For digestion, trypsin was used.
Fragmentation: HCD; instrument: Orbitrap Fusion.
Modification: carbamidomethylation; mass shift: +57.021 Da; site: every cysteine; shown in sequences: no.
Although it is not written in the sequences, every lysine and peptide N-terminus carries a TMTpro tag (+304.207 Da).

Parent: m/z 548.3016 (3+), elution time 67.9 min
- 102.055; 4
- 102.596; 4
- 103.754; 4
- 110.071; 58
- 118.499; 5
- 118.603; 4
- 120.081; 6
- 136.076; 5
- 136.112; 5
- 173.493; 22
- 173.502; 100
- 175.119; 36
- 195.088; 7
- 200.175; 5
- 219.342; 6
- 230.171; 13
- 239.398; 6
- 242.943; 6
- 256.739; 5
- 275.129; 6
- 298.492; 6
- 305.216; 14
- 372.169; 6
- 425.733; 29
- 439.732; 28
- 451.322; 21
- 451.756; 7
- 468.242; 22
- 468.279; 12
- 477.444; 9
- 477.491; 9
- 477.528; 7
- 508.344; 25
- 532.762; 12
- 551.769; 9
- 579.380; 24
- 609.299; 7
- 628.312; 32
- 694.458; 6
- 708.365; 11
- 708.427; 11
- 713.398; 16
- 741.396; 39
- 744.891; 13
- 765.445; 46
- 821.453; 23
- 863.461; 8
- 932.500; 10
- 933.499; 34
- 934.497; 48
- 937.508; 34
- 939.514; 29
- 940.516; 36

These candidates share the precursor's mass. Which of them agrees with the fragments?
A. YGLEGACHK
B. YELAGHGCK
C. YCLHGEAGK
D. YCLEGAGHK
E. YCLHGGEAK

Answer: C
How many b and y ions match? 2 for A, 3 for B, 12 for C, 5 for D and 9 for E.

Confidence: confident, 99%
Fragment annotation:
102.055 → immonium E
110.071 → immonium H
136.076 → immonium Y
305.216 → tag ion
439.732 → b4++
451.322 → y1
451.756 → y6++
468.242 → b5++
468.279 → b1
508.344 → y2
532.762 → b6++
579.380 → y3
628.312 → b2
708.427 → y4
713.398 → a3
741.396 → b3
765.445 → y5